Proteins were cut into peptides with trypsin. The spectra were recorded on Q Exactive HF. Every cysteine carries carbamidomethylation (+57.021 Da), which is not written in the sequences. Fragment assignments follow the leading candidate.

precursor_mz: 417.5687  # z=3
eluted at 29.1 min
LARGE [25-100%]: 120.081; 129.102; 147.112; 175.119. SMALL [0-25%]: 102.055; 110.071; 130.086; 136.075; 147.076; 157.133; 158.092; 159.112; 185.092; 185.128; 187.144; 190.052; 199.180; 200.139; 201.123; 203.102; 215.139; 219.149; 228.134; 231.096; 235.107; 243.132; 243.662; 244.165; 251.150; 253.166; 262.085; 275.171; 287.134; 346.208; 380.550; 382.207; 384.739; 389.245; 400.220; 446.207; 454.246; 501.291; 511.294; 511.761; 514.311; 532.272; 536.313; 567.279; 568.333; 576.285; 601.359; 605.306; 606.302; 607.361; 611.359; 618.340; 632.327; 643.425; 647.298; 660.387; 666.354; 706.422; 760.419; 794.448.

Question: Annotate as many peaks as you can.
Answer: y1-18 = 129.102; imm F = 120.081; y1 = 147.112; y1-17 = 130.086; y5 = 607.361; y6 = 706.422; b4-64 = 382.207; a2 = 157.133; b4 = 446.207; y3 = 389.245; y4 = 536.313; b2 = 185.128

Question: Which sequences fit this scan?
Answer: LANM(+15.99)VVAFNKK
Posterior probability: 0.99